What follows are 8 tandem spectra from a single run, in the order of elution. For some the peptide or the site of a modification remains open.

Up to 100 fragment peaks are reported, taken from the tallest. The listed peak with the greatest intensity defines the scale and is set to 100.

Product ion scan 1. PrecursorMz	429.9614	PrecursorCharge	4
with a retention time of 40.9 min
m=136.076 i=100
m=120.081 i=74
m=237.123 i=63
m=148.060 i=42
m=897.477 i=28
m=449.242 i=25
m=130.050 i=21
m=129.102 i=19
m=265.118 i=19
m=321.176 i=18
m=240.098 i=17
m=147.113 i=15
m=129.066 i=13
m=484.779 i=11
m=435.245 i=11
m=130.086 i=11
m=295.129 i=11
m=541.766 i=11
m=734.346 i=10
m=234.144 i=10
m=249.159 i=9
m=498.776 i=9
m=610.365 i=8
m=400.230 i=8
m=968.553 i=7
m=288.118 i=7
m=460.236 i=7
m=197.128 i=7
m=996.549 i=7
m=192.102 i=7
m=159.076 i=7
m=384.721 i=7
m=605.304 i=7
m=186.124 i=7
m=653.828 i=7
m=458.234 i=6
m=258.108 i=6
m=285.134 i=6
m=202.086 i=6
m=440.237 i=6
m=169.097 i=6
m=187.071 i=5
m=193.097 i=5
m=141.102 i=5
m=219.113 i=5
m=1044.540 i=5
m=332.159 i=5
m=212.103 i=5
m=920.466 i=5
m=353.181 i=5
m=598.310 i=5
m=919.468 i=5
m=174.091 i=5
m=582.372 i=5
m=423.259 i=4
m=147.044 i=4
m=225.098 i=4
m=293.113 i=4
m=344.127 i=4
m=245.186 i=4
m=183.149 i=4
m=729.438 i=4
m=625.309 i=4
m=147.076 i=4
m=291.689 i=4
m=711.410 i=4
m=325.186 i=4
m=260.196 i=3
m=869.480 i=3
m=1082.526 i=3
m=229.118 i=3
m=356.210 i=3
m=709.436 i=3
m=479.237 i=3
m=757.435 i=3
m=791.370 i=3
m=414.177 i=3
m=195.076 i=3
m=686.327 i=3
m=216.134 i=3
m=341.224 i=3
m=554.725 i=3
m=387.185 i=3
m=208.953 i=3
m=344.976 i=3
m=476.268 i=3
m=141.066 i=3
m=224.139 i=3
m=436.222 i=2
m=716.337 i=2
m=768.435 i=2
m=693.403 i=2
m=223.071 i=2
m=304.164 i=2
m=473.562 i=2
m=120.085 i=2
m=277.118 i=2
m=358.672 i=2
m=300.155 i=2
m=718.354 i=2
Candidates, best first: {"TYEQLYK[Carbamidomethyl]EFHSSK": "moderate"}
Peak labels:
120.081	imm. F
129.102	y1-H2O
130.086	y1-NH3
136.076	imm. Y
147.113	y1
216.134	y2-H2O
225.098	HS internal
234.144	y2
237.123	a2
240.098	EQ-H2O internal
258.108	EQ internal
265.118	b2
277.118	EF internal
285.134	FH internal
293.113	YE internal
321.176	y3
358.672	y6-H2O 2+
414.177	EFH internal
458.234	y4
460.236	y7 2+
541.766	y8 2+
598.310	y9 2+
605.304	y5
653.828	y10-NH3 2+
716.337	y6-H2O
734.346	y6
919.468	y7
920.466	y7 isotope
1082.526	y8

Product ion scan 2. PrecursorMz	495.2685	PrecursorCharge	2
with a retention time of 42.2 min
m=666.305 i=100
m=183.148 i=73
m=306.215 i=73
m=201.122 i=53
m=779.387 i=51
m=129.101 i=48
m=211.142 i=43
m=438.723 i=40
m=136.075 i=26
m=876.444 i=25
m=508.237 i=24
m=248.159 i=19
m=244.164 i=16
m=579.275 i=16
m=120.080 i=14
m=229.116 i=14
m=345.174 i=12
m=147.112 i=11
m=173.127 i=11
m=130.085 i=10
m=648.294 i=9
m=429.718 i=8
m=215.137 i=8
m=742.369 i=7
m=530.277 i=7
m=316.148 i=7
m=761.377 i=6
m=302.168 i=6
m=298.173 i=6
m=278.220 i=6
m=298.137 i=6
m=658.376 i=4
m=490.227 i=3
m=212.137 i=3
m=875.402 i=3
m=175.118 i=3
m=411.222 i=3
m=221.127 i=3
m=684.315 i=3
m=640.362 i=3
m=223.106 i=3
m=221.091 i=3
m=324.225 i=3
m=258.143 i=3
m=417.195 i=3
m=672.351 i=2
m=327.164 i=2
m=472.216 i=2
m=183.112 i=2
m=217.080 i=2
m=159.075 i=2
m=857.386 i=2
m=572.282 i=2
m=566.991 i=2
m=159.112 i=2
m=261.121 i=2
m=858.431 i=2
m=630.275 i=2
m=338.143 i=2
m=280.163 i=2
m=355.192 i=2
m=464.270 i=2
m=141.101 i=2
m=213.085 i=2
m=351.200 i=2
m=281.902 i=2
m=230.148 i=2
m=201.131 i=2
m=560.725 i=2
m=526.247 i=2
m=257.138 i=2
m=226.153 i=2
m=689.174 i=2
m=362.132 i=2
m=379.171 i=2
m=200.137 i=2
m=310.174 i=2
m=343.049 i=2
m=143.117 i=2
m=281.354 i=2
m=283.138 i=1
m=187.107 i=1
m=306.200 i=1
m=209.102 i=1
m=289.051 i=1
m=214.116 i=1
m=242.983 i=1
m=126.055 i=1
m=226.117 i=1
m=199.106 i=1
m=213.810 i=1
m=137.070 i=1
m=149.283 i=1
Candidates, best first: {"LPLSAYD[Dehydrated]TK": "high"}
Peak labels:
129.101	y1-H2O
130.085	y1-NH3
136.075	imm. Y
147.112	y1
159.075	SA internal
173.127	LS-CO internal
183.112	LS-H2O internal
183.148	a2
201.122	LS internal
211.142	b2
230.148	y2-H2O
248.159	y2
280.163	PLS-H2O internal
298.173	PLS internal
306.215	b3-H2O
324.225	b3
327.164	y3-H2O
345.174	y3
362.132	YD[Dehydrated]T internal
429.718	y8-H2O 2+
438.723	y8 2+
490.227	y4-H2O
508.237	y4
579.275	y5
648.294	y6-H2O
666.305	y6
742.369	b7
761.377	y7-H2O
779.387	y7
858.431	y8-H2O
876.444	y8

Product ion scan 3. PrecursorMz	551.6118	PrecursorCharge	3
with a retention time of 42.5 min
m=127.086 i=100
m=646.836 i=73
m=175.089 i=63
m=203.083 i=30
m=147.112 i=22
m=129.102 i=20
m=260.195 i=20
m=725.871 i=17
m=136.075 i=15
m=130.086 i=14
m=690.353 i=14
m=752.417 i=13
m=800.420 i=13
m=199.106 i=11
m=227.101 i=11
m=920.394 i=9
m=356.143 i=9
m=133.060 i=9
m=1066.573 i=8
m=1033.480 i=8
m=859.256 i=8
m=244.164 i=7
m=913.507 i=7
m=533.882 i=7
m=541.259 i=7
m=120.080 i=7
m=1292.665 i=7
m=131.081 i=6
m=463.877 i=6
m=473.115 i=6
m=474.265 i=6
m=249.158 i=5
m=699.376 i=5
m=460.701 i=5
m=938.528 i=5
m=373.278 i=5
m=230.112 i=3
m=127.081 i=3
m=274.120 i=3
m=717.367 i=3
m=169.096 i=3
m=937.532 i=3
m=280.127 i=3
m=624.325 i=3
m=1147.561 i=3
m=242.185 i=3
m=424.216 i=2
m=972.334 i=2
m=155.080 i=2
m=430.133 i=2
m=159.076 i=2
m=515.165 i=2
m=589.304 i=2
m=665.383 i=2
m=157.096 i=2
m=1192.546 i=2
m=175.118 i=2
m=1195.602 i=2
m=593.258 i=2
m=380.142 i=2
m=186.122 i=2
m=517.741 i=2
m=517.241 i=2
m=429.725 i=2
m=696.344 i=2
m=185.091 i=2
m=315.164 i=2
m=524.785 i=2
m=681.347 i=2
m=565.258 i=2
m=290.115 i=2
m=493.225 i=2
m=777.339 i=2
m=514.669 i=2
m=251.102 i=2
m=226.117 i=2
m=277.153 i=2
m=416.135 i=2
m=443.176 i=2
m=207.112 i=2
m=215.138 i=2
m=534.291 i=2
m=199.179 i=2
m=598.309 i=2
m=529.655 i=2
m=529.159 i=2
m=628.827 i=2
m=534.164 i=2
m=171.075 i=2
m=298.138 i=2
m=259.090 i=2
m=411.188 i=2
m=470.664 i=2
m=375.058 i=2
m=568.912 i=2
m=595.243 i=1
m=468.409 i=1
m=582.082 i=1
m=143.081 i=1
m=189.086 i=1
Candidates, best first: {"AMASPEEK[Carbamidomethyl]SYEILK": "high"}
Peak labels:
129.102	y1-H2O
130.086	y1-NH3
131.081	AS-CO internal
136.075	imm. Y
147.112	y1
157.096	SP-CO internal
159.076	AS internal
175.089	a2
185.091	SP internal
199.106	PE-CO internal
203.083	b2
227.101	PE internal
242.185	y2-H2O
251.102	SY internal
259.090	EE internal
260.195	y2
274.120	b3
290.115	MAS internal
315.164	EK[Carbamidomethyl] internal
356.143	PEE internal
373.278	y3
380.142	SYE internal
443.176	SPEE internal
493.225	SYEI internal
524.785	y8-H2O 2+
541.259	PEEK[Carbamidomethyl] internal
565.258	EK[Carbamidomethyl]SY internal
589.304	y9-H2O 2+
598.309	y9 2+
646.836	y10 2+
665.383	y5
681.347	y11-H2O 2+
690.353	y11 2+
725.871	y12 2+
752.417	y6
937.532	y7
1066.573	y8
1195.602	y9
1292.665	y10

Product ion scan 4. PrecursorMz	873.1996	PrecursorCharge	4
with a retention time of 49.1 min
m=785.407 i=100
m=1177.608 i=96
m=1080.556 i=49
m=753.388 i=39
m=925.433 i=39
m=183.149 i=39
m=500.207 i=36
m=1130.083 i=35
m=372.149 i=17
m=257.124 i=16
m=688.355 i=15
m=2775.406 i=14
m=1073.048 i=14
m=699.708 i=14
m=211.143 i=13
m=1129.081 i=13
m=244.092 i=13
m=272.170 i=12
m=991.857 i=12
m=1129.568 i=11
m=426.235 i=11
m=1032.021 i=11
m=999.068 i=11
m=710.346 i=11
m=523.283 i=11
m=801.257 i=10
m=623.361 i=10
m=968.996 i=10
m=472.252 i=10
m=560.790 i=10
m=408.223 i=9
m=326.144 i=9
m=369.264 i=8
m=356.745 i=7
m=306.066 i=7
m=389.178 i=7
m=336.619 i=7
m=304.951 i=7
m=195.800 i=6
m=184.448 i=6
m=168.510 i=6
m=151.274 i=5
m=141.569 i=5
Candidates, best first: {"DQQQPLSQPLPPPPQQQQDLHTHNLHTIPR with an M+1 precursor": "high"}
Peak labels:
183.149	PL-CO internal
211.143	PL internal
244.092	b2
257.124	QQ internal
272.170	y2
372.149	b3
426.235	QPLS internal
500.207	b4
523.283	PLSQP internal
623.361	y5
688.355	y17 3+
710.346	b6
785.407	y20 3+
925.433	b8
1032.021	y17 2+
1080.556	y18 2+
1129.081	y19 2+
1177.608	y20 2+

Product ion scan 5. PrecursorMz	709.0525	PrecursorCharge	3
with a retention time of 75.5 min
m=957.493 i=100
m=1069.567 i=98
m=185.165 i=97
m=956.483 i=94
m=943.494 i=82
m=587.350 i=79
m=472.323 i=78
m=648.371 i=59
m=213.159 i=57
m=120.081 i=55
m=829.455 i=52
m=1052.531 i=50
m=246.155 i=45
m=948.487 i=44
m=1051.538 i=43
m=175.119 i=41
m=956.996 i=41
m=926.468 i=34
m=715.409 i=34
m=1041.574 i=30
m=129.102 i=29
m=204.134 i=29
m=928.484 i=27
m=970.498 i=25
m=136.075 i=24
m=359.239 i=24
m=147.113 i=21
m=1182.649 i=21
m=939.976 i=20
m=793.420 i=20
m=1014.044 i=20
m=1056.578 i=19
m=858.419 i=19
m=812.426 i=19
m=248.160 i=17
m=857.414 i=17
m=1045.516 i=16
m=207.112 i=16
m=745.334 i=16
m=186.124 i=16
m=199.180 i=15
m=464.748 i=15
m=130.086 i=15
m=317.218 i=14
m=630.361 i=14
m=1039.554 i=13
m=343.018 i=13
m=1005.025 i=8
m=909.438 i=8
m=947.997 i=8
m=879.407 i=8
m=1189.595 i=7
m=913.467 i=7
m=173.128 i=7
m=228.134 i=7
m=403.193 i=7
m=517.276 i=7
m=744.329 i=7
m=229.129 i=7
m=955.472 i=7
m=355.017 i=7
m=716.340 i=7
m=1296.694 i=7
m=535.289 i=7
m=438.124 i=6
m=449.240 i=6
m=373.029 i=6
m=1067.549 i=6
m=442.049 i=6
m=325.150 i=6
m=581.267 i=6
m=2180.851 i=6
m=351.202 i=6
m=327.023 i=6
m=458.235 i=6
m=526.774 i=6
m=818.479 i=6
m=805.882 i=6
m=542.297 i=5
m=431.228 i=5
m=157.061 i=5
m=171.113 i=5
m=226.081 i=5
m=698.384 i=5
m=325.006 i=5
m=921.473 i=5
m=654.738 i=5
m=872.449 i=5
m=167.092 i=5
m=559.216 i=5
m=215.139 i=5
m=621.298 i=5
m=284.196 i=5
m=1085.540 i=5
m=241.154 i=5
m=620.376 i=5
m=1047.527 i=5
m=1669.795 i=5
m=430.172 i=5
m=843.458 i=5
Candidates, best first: {"VLASLH[Carbamidomethyl]DYILNNQDLIAR": "low", "VLASLHD[Carbamidomethyl]YILNNQDLIAR": "very low"}
Peak labels under the best match:
136.075	imm. Y
175.119	y1
185.165	a2
213.159	b2
228.134	LN internal
229.129	y2-NH3
246.155	y2
284.196	b3
359.239	y3
472.323	y4
535.289	b9 2+
587.350	y5
698.384	y6-NH3
715.409	y6
793.420	b7
812.426	y7-NH3
829.455	y7
921.473	y15 2+
926.468	y8-NH3
928.484	a8
943.494	y8
947.997	y16-H2O 2+
948.487	y16-NH3 2+
956.483	b8
956.996	y16 2+
957.493	b8 isotope
1005.025	y17-NH3 2+
1039.554	y9-NH3
1041.574	a9
1056.578	y9
1069.567	b9
1182.649	b10
1296.694	b11

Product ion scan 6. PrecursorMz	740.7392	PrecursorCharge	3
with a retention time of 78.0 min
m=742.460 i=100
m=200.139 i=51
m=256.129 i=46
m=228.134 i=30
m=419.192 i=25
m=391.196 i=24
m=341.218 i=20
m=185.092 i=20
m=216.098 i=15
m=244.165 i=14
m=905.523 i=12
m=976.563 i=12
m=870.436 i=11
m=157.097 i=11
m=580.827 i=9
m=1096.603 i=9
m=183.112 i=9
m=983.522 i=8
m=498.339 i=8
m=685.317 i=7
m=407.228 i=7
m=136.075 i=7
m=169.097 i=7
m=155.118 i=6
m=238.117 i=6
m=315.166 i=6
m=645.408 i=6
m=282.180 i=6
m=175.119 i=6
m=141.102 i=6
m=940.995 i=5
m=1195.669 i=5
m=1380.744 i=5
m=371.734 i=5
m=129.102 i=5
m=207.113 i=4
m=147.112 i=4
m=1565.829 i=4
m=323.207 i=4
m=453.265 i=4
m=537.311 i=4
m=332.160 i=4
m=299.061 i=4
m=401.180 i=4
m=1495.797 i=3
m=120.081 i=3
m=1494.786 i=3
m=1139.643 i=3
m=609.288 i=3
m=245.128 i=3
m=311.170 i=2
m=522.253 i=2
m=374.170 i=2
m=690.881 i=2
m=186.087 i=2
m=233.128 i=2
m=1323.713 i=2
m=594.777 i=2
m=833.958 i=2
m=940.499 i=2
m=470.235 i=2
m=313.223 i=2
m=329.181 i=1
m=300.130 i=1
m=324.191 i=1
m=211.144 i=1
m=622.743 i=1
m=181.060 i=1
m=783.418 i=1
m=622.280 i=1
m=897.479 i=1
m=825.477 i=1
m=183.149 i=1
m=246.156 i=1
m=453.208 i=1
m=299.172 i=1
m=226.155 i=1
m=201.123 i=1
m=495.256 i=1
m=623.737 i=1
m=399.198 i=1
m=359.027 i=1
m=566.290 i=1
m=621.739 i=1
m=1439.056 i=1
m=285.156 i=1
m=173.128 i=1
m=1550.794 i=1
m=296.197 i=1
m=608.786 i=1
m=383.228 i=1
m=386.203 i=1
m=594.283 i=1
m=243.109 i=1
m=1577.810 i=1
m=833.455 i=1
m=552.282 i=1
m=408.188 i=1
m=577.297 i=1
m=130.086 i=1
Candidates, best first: {"NLISQVANGQVLIK[Carbamidomethyl]YDYPK": "high"}
Peak labels:
129.102	y1-H2O
130.086	y1-NH3
136.075	imm. Y
147.112	y1
200.139	a2
226.155	y2-H2O
228.134	b2
243.109	ANG internal
244.165	y2
285.156	VAN internal
299.172	QVA internal
300.130	NGQ internal
311.170	ISQ-H2O internal
313.223	a3
315.166	SQV internal
323.207	b3-H2O
324.191	b3-NH3
329.181	ISQ internal
341.218	b3
386.203	SQVA internal
399.198	NGQV internal
407.228	y3
522.253	y4
577.297	IK[Carbamidomethyl]YD internal
685.317	y5
690.881	y11 2+
783.418	y13 2+
870.436	y6
897.479	b9
940.499	y16 2+
983.522	y7
1096.603	y8
1195.669	y9
1380.744	y11
1494.786	y12
1495.797	y12 isotope
1565.829	y13

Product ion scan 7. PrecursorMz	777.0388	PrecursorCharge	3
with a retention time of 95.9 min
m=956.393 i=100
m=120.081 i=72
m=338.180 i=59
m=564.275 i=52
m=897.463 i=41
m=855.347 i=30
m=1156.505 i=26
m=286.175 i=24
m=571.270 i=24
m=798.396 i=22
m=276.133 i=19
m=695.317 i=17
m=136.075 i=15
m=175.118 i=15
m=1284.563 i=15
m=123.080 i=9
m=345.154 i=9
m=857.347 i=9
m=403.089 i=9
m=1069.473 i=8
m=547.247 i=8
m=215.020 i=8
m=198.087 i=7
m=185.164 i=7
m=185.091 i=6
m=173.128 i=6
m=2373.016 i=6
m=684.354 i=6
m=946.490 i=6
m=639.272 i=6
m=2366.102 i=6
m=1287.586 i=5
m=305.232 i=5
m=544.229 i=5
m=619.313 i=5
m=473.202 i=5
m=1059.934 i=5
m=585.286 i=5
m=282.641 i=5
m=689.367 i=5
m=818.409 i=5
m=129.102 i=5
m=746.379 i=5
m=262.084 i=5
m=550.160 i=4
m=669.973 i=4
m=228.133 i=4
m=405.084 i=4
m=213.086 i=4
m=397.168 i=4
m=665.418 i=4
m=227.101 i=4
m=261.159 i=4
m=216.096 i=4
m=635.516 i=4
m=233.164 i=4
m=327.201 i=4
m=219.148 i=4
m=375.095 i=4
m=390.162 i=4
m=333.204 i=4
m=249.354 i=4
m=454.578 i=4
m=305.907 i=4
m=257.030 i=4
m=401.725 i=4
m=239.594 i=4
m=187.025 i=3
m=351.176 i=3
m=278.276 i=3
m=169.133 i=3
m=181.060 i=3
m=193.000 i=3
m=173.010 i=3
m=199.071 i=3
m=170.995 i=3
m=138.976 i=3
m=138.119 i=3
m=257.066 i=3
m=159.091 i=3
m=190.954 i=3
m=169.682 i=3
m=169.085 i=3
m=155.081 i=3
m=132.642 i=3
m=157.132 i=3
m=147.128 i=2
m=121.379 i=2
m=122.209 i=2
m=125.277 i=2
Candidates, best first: {"DPTTGVINVFQSITC[Carbamidomethyl]MPEYR with an M+1 precursor": "very high"}
Peak labels:
120.081	imm. F
136.075	imm. Y
175.118	y1
185.091	a2
198.087	QS-H2O internal
213.086	b2
216.096	QS internal
227.101	PE internal
228.133	IN internal
262.084	TC[Carbamidomethyl] internal
276.133	FQ internal
282.641	y4 2+
327.201	VIN internal
338.180	y2
390.162	PEY internal
397.168	b4-H2O
547.247	y4-NH3
564.275	y4
571.270	b6
684.354	b7
695.317	y5
798.396	b8
855.347	y6
897.463	b9
956.393	y7
1069.473	y8
1156.505	y9
1284.563	y10

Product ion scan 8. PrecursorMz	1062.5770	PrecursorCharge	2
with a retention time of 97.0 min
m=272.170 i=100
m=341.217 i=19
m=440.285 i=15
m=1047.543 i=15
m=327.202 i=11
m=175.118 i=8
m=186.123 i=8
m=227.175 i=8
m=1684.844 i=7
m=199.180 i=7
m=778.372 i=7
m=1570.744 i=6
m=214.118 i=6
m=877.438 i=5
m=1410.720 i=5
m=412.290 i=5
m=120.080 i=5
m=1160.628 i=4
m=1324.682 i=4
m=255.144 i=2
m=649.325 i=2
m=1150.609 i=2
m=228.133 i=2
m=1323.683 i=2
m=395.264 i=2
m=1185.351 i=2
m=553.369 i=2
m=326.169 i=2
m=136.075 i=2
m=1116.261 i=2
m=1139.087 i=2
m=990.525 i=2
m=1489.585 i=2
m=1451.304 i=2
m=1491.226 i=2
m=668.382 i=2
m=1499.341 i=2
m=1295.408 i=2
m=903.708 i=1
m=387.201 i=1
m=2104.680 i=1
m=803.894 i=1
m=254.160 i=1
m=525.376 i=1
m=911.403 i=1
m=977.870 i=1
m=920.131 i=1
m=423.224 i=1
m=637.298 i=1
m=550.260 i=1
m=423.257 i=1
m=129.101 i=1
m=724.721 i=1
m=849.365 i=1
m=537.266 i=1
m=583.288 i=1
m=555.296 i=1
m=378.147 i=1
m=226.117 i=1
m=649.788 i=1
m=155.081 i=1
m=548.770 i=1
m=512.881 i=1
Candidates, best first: {"IINVLC[Carbamidomethyl]SYLGLVEVYDPR with an M+1 precursor": "high"}
Peak labels:
136.075	imm. Y
175.118	y1
186.123	NV-CO internal
199.180	a2
214.118	NV internal
227.175	b2
228.133	IN internal
254.160	y2-H2O
255.144	y2-NH3
272.170	y2
327.202	INV internal
341.217	b3
387.201	y3
412.290	a4
423.257	b4-NH3
440.285	b4
525.376	a5
550.260	y4
553.369	b5
649.325	y5
778.372	y6
877.438	y7
990.525	y8
1047.543	y9
1160.628	y10
1323.683	y11
1324.682	y11 isotope
1410.720	y12
1570.744	y13

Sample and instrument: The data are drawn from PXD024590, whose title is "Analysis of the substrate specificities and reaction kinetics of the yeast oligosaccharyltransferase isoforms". Taxon: Saccharomyces cerevisiae. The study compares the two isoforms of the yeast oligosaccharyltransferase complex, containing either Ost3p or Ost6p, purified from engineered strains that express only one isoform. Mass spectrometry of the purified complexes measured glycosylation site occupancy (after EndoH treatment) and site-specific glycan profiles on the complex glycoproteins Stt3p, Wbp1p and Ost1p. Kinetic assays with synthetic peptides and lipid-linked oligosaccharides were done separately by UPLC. The sample: strain: BY4742 derivative; material: purified oligosaccharyltransferase complex; genotype: OST3 complex only (ost6 deletion, OST3 overexpression, OST4-1D4 tag); extract: tryptic peptides, EndoH deglycosylated. Enzymatic digestion was performed using trypsin. Spectra were recorded on Q Exactive using HCD fragmentation.